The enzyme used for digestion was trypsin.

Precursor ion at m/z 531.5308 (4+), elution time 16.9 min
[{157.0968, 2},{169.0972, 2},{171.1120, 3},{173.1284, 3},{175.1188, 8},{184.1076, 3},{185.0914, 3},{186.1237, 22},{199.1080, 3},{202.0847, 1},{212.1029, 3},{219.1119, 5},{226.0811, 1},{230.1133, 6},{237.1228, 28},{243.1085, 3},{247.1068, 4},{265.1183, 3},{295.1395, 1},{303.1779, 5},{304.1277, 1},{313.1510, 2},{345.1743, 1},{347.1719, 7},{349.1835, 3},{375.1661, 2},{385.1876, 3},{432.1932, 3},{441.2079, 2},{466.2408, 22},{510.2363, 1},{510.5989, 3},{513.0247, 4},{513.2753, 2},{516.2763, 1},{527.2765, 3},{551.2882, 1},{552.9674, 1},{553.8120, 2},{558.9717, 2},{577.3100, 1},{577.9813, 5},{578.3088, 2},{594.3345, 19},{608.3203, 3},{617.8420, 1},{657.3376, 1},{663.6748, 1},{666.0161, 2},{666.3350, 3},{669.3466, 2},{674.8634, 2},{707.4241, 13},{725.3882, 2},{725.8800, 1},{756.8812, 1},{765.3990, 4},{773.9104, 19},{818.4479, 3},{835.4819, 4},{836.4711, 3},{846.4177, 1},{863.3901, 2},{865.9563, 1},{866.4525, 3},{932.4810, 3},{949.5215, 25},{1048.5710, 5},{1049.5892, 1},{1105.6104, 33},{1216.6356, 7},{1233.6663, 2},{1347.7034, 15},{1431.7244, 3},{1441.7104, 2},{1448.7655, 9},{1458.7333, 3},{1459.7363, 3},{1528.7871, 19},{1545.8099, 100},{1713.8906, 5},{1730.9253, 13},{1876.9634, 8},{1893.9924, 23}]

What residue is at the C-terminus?
Arginine, written R.

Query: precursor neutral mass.
By the relation M = (m/z − 1.00728) × 4, M is 2122.094 Da.

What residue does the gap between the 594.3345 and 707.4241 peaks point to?
gap=113.0896; residue=leucine or isoleucine (L/I); residue mass=113.0841

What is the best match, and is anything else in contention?
GATYGKPTNQGVNQLKYQR
Certainty: secure, 99%

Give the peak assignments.
- 157.0968: int. GV
- 171.1120: int. PT-CO
- 175.1188: y1
- 186.1237: int. GK
- 199.1080: int. PT
- 212.1029: b3-H2O
- 230.1133: b3
- 237.1228: int. TY-CO
- 243.1085: int. NQ
- 247.1068: int. TY-H2O
- 265.1183: int. TY
- 295.1395: int. PTN-H2O
- 303.1779: y2
- 313.1510: int. PTN
- 375.1661: b4-H2O
- 432.1932: b5-H2O
- 441.2079: int. PTNQ
- 466.2408: y3
- 527.2765: prec-NH3 4+
- 577.3100: y4-NH3
- 594.3345: y4
- 657.3376: b7-H2O
- 707.4241: y5
- 756.8812: b15-NH3 2+
- 818.4479: y6-NH3
- 835.4819: y6
- 949.5215: y7
- 1105.6104: y9
- 1216.6356: y10-NH3
- 1233.6663: y10
- 1347.7034: y11
- 1431.7244: y12-NH3
- 1448.7655: y12
- 1528.7871: y13-NH3
- 1545.8099: y13
- 1713.8906: y15-NH3
- 1730.9253: y15
- 1876.9634: y16-NH3
- 1893.9924: y16